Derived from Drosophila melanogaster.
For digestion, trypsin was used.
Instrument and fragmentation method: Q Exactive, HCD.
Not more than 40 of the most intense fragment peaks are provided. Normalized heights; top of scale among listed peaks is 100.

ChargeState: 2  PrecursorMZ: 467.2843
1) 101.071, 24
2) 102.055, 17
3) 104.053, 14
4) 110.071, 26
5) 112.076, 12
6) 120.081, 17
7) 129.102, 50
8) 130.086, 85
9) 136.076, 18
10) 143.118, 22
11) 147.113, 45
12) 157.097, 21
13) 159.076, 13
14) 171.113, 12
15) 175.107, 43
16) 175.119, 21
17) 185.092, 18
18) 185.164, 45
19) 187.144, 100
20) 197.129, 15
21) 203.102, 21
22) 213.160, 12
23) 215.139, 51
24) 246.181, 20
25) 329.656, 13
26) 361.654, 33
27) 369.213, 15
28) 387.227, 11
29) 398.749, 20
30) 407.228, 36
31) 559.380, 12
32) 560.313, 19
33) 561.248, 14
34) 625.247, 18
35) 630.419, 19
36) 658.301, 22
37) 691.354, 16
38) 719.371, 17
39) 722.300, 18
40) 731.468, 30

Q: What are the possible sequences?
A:
* TTTATLVVK, 0.99

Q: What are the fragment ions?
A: 129.102 (y(1)-H2O) | 130.086 (y(1)-NH3) | 147.113 (y(1)) | 175.107 (a(2)) | 185.092 (b(2)-H2O) | 203.102 (b(2)) | 246.181 (y(2)) | 387.227 (int(TATL)) | 559.380 (y(5)) | 630.419 (y(6)) | 731.468 (y(7))